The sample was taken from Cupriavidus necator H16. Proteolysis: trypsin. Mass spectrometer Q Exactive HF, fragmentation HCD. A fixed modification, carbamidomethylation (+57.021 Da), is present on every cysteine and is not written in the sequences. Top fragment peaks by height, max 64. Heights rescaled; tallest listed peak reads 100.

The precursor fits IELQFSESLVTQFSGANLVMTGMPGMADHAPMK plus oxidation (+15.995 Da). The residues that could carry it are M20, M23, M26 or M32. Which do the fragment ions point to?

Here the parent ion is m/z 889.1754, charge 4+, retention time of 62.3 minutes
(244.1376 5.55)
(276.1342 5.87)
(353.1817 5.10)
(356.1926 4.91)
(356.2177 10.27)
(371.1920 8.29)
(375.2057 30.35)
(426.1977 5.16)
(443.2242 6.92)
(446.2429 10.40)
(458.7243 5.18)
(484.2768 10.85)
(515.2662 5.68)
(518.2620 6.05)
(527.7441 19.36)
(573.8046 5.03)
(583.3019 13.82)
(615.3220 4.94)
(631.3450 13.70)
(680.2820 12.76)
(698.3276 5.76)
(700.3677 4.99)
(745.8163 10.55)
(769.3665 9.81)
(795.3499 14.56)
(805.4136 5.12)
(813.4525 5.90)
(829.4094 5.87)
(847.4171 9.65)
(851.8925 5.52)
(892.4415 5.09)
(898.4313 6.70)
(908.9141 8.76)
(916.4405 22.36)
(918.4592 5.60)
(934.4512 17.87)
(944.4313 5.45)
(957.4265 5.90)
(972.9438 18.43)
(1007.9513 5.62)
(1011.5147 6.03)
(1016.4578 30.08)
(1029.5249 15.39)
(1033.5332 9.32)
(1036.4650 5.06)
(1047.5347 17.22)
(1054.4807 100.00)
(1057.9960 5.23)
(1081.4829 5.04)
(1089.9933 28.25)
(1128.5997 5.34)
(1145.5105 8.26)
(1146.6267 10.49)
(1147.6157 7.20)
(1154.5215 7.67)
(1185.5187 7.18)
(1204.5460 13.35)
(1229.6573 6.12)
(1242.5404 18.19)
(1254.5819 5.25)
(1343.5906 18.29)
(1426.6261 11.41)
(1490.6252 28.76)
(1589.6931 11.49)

Putting the modification on M20 matches y11 at 1185.5187, y12 at 1242.5404 and y13 at 1343.5906; putting it on M23 does not. There is a fit between y10 2+ at 527.7441, y10 at 1054.4807 and y13 at 1343.5906 and M20, and none between y10 2+ at 527.7441, y10 at 1054.4807 and y13 at 1343.5906 and M26. The evidence from y3 at 375.2057, y10 2+ at 527.7441 and y10 at 1054.4807 fits M20 and not M32. The position is M20, as in IELQFSESLVTQFSGANLVM[+15.9949]TGMPGMADHAPMK.

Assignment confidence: 99%
Peaks accounted for: 375.2057 (y3), 446.2429 (y4), 583.3019 (y5), 698.3276 (y6), 769.3665 (y7), 957.4265 (y9), 1054.4807 (y10), 527.7441 (y10 2+), 1185.5187 (y11), 1242.5404 (y12), 1343.5906 (y13), 1490.6252 (y14), 745.8163 (y14 2+), 1589.6931 (y15), 795.3499 (y15 2+), 851.8925 (y16 2+), 908.9141 (y17 2+), 944.4313 (y18 2+), 972.9438 (y19 2+), 1016.4578 (y20 2+), 1089.9933 (y21 2+), 1204.5460 (y23 2+), 356.2177 (b3), 484.2768 (b4), 631.3450 (b5), 847.4171 (b7), 934.4512 (b8), 1047.5347 (b9), 1036.4650 (y10-H2O), 1426.6261 (y14-CH4SO), 1007.9513 (y20-NH3 2+), 1057.9960 (y21-CH4SO 2+), 1081.4829 (y21-NH3 2+), 1145.5105 (y22-NH3 2+), 700.3677 (b6-H2O), 829.4094 (b7-H2O), 916.4405 (b8-H2O), 1029.5249 (b9-H2O), 1128.5997 (b10-H2O), 276.1342 (internal QF), 353.1817 (internal ELQ-H2O), 356.1926 (internal GANL), 371.1920 (internal ELQ), 518.2620 (internal ELQF)